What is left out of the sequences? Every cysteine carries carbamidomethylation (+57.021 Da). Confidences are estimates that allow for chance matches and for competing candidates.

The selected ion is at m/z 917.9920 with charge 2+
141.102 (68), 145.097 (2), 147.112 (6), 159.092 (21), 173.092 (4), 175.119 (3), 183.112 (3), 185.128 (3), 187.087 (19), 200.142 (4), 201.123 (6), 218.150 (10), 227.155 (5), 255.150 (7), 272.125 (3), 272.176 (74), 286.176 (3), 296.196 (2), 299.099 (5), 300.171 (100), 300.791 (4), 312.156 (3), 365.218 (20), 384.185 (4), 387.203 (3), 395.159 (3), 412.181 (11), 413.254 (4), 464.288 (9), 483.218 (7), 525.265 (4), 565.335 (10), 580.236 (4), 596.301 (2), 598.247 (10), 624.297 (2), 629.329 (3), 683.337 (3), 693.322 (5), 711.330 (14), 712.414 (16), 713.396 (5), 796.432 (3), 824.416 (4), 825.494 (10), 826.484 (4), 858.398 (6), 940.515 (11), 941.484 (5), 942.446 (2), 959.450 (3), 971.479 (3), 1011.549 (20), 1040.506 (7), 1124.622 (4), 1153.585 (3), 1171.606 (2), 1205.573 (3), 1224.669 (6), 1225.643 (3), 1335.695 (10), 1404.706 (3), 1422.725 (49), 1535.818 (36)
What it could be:
* IWISN[-17.0265]GGLADIFTVFAK (likely, 70%)
Measured neutral mass: 1833.969 Da
Fragment assignments:
300.171,b2
272.176,a2
1422.725,y14
1535.818,y15
159.092,immonium W
365.218,y3
1011.549,y9
940.515,y8
565.335,y5
1335.695,y13
825.494,y7
218.150,y2
464.288,y4
201.123,y2-NH3
147.112,y1
299.099,SN[-17.0265]GG internal
413.254,b3
387.203,WIS internal
185.128,LA internal
1404.706,y14-H2O

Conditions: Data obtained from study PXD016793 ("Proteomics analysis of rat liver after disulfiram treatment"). The sample was taken from Rattus norvegicus. The sample: strain: Sprague-Dawley; material: liver; treatment: disulfiram; dose: 100 mg/kg body weight; medium: standard diet; time: 12 weeks. Digestion enzyme: trypsin. Fragmentation was carried out by HCD, with Q Exactive as the instrument.